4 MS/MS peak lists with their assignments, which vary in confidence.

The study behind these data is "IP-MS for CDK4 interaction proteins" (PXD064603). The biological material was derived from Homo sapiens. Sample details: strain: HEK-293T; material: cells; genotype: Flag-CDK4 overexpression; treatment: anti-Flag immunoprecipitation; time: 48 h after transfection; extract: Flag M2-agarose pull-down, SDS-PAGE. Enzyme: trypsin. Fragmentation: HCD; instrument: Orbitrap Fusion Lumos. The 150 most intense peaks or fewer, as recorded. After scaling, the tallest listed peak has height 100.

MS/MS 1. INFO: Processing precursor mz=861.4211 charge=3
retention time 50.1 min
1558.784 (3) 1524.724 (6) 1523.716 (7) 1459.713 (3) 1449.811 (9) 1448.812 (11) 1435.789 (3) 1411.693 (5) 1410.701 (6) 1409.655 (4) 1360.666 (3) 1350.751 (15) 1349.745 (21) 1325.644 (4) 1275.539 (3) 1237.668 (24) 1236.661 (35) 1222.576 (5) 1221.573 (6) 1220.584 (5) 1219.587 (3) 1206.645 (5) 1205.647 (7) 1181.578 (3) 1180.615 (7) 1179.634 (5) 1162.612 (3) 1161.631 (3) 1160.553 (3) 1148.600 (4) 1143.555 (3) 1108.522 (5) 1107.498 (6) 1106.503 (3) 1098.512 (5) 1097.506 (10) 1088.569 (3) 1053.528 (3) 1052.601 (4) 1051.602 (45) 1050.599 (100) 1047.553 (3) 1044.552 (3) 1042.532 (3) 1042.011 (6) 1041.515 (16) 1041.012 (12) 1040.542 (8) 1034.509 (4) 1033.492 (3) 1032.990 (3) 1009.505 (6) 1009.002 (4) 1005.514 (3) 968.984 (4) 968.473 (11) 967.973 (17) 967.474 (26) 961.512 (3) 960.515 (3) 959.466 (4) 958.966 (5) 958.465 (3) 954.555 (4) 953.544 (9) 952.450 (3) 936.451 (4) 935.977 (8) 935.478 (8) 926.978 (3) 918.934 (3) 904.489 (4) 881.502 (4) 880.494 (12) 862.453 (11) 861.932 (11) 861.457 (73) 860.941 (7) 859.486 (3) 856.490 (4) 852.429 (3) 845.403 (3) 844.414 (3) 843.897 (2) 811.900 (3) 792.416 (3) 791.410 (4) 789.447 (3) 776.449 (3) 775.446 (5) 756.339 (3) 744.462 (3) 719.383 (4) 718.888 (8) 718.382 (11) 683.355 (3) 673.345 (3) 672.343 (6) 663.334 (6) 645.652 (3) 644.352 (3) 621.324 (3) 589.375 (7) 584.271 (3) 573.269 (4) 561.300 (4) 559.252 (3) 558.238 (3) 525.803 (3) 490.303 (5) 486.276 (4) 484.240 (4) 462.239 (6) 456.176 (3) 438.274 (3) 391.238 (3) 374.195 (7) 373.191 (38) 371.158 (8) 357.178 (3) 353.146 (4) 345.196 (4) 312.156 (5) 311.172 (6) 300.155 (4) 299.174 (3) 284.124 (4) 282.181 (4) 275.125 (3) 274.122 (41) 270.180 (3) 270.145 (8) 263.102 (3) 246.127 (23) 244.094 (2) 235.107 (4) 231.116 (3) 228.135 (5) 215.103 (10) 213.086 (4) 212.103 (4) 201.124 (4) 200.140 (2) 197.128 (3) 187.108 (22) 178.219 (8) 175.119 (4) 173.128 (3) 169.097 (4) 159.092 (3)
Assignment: DVSSLFPDVVNC[+71.0371]M[+15.9949]QTDNLELKK
Match probability: 0.35
Other possibilities: none close
What each peak is: 187.108 a2; 215.103 b2; 284.124 b3-H2O; 371.158 b4-H2O; 484.240 b5-H2O; 744.462 y6; 811.900 y13++; 852.429 y14-H2O++; 859.486 y7; 918.934 y15++; 935.478 y16-CH4SO++; 935.977 y16-CH4SO++ M+1; 958.465 y16-H2O++; 958.966 y16-NH3++; 959.466 y16-NH3++ M+1; 967.474 y16++; 967.973 y16++ M+1; 968.473 y16++ M+2; 1009.002 y17-CH4SO++; 1009.505 y17-CH4SO++ M+1; 1041.012 y17++; 1041.515 y17++ M+1; 1042.011 y17++ M+2; 1409.655 y11; 1459.713 y12-CH4SO; 1523.716 y12; 1524.724 y12 M+1; 1558.784 y13-CH4SO

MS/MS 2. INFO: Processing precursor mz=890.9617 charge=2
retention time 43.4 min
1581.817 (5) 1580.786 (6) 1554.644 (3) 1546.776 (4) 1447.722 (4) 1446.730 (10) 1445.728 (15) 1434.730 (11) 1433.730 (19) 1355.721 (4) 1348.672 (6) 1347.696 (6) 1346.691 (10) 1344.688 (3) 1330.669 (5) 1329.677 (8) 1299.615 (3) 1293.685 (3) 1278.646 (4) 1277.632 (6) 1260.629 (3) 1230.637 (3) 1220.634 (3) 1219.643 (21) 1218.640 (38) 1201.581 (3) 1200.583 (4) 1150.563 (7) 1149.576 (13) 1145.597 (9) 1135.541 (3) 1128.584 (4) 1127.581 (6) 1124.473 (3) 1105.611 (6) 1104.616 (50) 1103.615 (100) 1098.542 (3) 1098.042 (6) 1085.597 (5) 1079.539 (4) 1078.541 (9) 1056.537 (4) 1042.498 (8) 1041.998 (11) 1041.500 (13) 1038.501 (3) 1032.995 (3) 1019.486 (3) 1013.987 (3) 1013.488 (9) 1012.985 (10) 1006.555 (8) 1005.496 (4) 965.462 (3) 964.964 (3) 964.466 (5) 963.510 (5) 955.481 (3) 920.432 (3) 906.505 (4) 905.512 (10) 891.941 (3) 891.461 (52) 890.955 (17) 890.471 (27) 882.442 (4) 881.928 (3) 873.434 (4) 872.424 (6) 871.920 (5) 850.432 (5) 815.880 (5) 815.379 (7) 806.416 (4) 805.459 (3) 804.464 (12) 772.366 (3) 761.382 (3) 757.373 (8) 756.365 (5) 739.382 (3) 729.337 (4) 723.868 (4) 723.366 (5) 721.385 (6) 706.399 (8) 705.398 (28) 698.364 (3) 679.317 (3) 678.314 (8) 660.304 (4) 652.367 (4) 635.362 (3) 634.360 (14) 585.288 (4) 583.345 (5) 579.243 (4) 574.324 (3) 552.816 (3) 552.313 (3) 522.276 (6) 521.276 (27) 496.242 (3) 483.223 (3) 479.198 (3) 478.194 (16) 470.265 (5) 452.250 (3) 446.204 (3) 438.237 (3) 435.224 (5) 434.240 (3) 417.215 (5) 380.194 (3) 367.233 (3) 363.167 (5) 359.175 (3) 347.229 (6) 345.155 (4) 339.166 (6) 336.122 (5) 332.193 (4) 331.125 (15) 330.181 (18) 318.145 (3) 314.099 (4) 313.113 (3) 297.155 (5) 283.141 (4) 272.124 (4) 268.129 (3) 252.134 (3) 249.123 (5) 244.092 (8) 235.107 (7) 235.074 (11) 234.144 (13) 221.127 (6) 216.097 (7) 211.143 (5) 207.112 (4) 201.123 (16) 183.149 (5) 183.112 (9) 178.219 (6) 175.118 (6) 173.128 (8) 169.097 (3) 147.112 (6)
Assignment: VTFSQDPTTVALC[+71.0371]ISK
Match probability: 0.90
Other possibilities: none close
Mass error: +0.7 ppm
Share of listed intensity explained: 54%
Bond coverage: 14 of 15
What each peak is: 147.112 y1; 173.128 a2; 183.112 b2-H2O; 201.123 b2; 207.112 int. FS-CO; 216.097 int. SQ; 221.127 int. TF-CO; 234.144 y2; 235.107 int. FS; 244.092 int. QD; 249.123 int. TF; 313.113 int. SQD-H2O; 330.181 b3-H2O; 331.125 int. SQD; 345.155 int. FSQ-H2O; 347.229 y3; 359.175 int. ALC[+71.0371]; 363.167 int. FSQ; 417.215 b4-H2O; 435.224 b4; 478.194 int. FSQD; 479.198 int. FSQD M+1; 521.276 y4; 522.276 y4 M+1; 552.313 y10++; 552.816 y10++ M+1; 583.345 int. PTTVAL; 634.360 y5; 635.362 y5 M+1; 660.304 b6-H2O; 678.314 b6; 679.317 b6 M+1; 705.398 y6; 706.399 y6 M+1; 804.464 y7; 882.442 prec-NH3++; 890.955 prec++; 905.512 y8; 1006.555 y9; 1085.597 y10-H2O; 1103.615 y10; 1104.616 y10 M+1; 1105.611 y10 M+2; 1218.640 y11; 1219.643 y11 M+1; 1260.629 b12; 1329.677 y12-NH3; 1330.669 y12-NH3 M+1; 1346.691 y12; 1347.696 y12 M+1; 1433.730 y13; 1434.730 y13 M+1; 1580.786 y14

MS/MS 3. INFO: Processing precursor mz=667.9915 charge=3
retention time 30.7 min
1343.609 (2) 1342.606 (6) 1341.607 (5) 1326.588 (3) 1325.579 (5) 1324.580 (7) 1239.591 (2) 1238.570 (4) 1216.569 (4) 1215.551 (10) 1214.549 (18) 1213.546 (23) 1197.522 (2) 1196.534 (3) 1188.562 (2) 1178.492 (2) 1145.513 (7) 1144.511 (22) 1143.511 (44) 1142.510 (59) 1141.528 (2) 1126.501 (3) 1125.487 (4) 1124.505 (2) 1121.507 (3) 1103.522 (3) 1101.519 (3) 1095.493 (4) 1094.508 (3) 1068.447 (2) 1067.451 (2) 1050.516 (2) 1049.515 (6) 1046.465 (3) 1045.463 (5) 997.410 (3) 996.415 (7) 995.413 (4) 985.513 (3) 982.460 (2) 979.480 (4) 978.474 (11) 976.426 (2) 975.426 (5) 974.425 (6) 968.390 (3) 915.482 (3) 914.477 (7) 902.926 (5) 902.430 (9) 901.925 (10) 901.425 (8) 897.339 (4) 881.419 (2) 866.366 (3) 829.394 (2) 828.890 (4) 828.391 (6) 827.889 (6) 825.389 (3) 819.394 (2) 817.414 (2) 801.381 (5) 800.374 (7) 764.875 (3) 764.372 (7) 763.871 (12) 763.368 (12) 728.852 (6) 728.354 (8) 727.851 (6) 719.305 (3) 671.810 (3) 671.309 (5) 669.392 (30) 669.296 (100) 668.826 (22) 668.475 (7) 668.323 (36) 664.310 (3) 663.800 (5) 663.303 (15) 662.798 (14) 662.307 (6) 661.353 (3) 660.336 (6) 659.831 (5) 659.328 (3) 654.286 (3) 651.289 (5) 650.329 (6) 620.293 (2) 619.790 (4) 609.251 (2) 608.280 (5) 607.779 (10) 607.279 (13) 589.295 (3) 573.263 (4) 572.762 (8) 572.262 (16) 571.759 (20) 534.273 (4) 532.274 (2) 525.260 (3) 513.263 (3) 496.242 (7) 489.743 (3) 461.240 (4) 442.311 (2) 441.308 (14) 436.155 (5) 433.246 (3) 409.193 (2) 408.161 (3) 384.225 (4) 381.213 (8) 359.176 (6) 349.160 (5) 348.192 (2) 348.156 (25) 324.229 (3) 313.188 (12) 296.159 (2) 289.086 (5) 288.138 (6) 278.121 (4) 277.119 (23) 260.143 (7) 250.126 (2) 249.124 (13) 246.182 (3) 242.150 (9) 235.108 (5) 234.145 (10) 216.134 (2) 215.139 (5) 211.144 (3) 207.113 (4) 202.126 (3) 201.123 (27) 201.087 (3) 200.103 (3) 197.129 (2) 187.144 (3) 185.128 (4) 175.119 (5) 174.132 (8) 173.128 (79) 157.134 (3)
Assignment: TVFEALQAPAC[+57.0215]HENM[+57.0215]VK
Match probability: 0.40
Other possibilities: TVFEALQAPAC[+57.0215]HE[+57.0215]NMVK (0.20); TVFEALQAPAC[+57.0215]H[+57.0215]ENMVK (0.15)
The peaks do not settle the modification site.
What each peak is for the leading candidate: 157.134 int. AL-CO; 173.128 a2; 174.132 a2 M+1; 185.128 int. AL; 200.103 int. QA; 201.087 int. EA; 201.123 b2; 202.126 b2 M+1; 242.150 int. LQ; 246.182 y2; 249.124 int. FE-CO; 250.126 int. FE-CO M+1; 260.143 int. M[+57.0215]V-CO; 277.119 int. FE; 278.121 int. FE M+1; 288.138 int. M[+57.0215]V; 313.188 int. ALQ; 348.156 int. FEA; 348.192 b3; 349.160 int. FEA M+1; 384.225 int. ALQA; 461.240 int. FEAL; 571.759 y9++; 572.262 y9++ M+1; 572.762 y9++ M+2; 573.263 y9++ M+3; 607.279 y10++; 607.779 y10++ M+1; 608.280 y10++ M+2; 661.353 b6; 662.798 y11-NH3++; 663.303 y11-NH3++ M+1; 663.800 y11-NH3++ M+2; 671.309 y11++; 671.810 y11++ M+1; 763.368 y13++; 763.871 y13++ M+1; 764.372 y13++ M+2; 764.875 y13++ M+3; 827.889 y14++; 828.391 y14++ M+1; 828.890 y14++ M+2; 829.394 y14++ M+3; 901.425 y15++; 901.925 y15++ M+1; 902.430 y15++ M+2; 902.926 y15++ M+3; 974.425 y7; 975.426 y7 M+1; 976.426 y7 M+2; 1045.463 y8; 1046.465 y8 M+1; 1124.505 y9-H2O; 1125.487 y9-NH3; 1142.510 y9; 1143.511 y9 M+1; 1144.511 y9 M+2; 1145.513 y9 M+3; 1213.546 y10; 1214.549 y10 M+1; 1215.551 y10 M+2; 1324.580 y11-NH3; 1325.579 y11-NH3 M+1; 1326.588 y11-NH3 M+2; 1341.607 y11; 1342.606 y11 M+1; 1343.609 y11 M+2

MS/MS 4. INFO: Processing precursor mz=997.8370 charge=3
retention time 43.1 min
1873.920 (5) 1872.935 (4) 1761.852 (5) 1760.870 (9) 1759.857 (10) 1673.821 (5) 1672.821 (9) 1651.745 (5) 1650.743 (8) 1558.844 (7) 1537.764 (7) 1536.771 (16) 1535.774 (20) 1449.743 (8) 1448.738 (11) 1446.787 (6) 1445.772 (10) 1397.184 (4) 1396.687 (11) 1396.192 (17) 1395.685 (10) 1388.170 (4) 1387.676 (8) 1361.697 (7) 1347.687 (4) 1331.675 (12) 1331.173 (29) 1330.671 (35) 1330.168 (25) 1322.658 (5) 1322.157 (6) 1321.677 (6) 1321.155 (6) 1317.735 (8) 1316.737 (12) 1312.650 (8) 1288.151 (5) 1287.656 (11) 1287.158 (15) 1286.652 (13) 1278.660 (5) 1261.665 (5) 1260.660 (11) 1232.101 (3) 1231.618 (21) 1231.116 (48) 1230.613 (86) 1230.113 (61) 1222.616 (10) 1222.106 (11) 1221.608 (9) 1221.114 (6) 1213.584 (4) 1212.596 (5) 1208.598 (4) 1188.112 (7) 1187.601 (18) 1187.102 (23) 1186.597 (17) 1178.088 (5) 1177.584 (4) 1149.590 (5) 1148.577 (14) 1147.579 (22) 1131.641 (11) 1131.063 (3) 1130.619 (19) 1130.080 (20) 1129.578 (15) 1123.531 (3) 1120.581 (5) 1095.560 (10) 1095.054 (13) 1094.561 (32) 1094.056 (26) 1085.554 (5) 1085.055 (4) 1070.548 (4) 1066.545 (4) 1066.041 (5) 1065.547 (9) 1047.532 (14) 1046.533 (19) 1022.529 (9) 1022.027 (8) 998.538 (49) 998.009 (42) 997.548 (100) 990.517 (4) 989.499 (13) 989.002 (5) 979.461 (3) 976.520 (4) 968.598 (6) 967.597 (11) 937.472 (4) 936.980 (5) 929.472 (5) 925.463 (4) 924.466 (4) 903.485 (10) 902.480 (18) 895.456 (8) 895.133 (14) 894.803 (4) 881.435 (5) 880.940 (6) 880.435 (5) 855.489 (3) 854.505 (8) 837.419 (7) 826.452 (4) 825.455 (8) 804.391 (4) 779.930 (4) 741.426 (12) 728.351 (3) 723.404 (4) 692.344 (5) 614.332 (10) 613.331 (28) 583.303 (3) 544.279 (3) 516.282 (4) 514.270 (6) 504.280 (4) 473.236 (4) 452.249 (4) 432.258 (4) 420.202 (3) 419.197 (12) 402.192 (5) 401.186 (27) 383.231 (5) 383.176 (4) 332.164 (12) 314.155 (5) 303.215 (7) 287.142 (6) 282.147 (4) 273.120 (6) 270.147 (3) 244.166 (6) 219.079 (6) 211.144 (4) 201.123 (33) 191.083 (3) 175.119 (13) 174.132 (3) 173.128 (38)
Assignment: SLMSISNAGSGLLSHSSTLTGSPIMEEKR selected as M+1
Match probability: 0.99
Other possibilities: none close
Share of listed intensity explained: 67%
Bond coverage: 24 of 28
What each peak is: 173.128 a2; 174.132 a2 M+1; 175.119 y1; 191.083 int. MS-CO; 201.123 b2; 211.144 int. PI; 219.079 int. MS; 273.120 int. SNA; 303.215 y2; 314.155 b3-H2O; 332.164 b3; 401.186 b4-H2O; 402.192 b4-H2O M+1; 419.197 b4; 420.202 b4 M+1; 432.258 y3; 514.270 b5-H2O; 544.279 y4-NH3; 692.344 y5; 804.391 b8; 880.435 y16++; 880.940 y16++ M+1; 881.435 y16++ M+2; 902.480 y7; 903.485 y7 M+1; 936.980 y17++; 989.499 y8; 1022.027 y19++; 1022.529 y19++ M+1; 1046.533 y9; 1047.532 y9 M+1; 1065.547 y20++; 1066.041 y20++ M+1; 1066.545 y20++ M+2; 1085.055 y21-H2O++; 1085.554 y21-H2O++ M+1; 1094.056 y21++; 1094.561 y21++ M+1; 1095.054 y21++ M+2; 1095.560 y21++ M+3; 1120.581 y22-H2O++; 1129.578 y22++; 1130.080 y22++ M+1; 1147.579 y10; 1148.577 y10 M+1; 1149.590 y10 M+2; 1177.584 y23-H2O++; 1178.088 y23-H2O++ M+1; 1186.597 y23++; 1187.102 y23++ M+1; 1187.601 y23++ M+2; 1188.112 y23++ M+3; 1221.114 y24-H2O++; 1221.608 y24-NH3++; 1222.106 y24-NH3++ M+1; 1222.616 y24-NH3++ M+2; 1230.113 y24++; 1230.613 y24++ M+1; 1231.116 y24++ M+2; 1231.618 y24++ M+3; 1260.660 y11; 1261.665 y11 M+1; 1286.652 y25++; 1287.158 y25++ M+1; 1287.656 y25++ M+2; 1288.151 y25++ M+3; 1321.155 y26-H2O++; 1321.677 y26-NH3++; 1330.168 y26++; 1330.671 y26++ M+1; 1331.173 y26++ M+2; 1331.675 y26++ M+3; 1361.697 y12; 1395.685 y27++; 1396.192 y27++ M+1; 1396.687 y27++ M+2; 1397.184 y27++ M+3; 1448.738 y13; 1449.743 y13 M+1; 1535.774 y14; 1536.771 y14 M+1; 1537.764 y14 M+2; 1672.821 y15; 1673.821 y15 M+1; 1759.857 y16; 1760.870 y16 M+1; 1872.935 y17